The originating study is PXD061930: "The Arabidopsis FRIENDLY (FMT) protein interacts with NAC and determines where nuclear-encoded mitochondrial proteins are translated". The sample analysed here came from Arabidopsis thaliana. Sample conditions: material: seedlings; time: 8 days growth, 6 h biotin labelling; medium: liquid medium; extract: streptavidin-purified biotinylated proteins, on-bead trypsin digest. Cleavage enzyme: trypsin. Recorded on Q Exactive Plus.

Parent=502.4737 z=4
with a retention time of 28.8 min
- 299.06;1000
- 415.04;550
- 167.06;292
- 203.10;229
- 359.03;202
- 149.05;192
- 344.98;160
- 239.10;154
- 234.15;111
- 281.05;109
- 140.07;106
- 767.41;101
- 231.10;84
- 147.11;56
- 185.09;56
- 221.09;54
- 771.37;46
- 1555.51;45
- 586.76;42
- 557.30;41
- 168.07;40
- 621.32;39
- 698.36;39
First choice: TEGNDDDM[Oxidation]KNLHNSSVSK
Chance of being right: 90%
Bond coverage: 5 of 17 | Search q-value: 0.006 | Precursor neutral mass: 2005.866 Da | Residues whose order the peaks leave open: T1-E2, G3-M8, K9-H12, N13-V16
Peak identities: 147.11 = y1; 203.10 = a2; 231.10 = b2; 234.15 = y2; 557.30 = y10^2; 621.32 = y6